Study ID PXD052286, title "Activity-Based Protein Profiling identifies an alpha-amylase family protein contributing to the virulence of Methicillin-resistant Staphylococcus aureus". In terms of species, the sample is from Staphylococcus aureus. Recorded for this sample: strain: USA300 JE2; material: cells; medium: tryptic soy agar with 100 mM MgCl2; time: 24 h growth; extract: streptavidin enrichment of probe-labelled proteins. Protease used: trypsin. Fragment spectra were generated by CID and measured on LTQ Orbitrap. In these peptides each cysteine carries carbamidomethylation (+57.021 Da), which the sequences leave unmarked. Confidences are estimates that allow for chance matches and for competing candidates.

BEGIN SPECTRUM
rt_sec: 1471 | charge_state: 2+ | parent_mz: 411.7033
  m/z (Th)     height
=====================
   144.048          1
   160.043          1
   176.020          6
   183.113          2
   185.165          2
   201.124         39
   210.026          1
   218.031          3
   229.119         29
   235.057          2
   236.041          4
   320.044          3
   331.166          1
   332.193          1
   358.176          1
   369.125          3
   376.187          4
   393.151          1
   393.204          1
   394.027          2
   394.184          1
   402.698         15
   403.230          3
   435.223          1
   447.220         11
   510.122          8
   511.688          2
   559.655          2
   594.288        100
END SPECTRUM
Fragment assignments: 201.124 a2, 229.119 b2, 332.193 y3, 358.176 b3-H2O, 376.187 b3, 402.698 precursor-H2O++, 447.220 y4, 594.288 y5
Suggested sequence: DLFDNAK
Conf.: moderate